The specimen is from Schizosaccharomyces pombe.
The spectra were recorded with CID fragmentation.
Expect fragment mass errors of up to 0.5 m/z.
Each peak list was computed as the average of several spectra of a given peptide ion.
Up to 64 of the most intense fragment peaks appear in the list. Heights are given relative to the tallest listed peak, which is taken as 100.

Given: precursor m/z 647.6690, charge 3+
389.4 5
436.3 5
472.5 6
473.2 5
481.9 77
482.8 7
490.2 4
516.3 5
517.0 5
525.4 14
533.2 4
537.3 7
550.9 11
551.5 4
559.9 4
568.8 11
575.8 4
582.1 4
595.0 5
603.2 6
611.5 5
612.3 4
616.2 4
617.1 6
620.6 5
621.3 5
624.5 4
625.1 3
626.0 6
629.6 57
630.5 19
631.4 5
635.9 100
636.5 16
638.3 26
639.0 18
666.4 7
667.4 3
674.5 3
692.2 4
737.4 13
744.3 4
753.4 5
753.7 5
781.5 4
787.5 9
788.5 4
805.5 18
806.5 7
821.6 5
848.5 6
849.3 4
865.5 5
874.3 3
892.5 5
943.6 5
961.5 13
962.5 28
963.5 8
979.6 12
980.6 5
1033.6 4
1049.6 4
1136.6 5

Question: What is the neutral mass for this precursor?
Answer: The value is 1939.985 Da, the product of (m/z − 1.00728) and 3.

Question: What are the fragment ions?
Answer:
mz,ion
436.3,y4
537.3,y5
666.4,y6
737.4,y7
865.5,y8
962.5,y9
481.9,y9++
1049.6,y10
525.4,y10++
1136.6,y11
568.8,y11++
805.5,b8
892.5,b9
979.6,b10
638.3,b13++
753.4,b15++
787.5,b8-H2O
961.5,b10-H2O
629.6,b13-H2O++
667.4,y6 iso1
788.5,b8-H2O iso1
806.5,b8 iso1
963.5,y9 iso1
980.6,b10 iso1

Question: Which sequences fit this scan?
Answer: EILHAAGISSPQAETSTTK, probability 0.99

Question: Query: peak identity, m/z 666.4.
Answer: m/z 666.4 is identified as y6, representing the last 6 residues (ETSTTK), charge 1+.

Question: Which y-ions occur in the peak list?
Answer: y4, y5, y6, y7, y8, y9, y10 and y11.

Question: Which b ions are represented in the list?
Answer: b8, b9, b10, b13 and b15.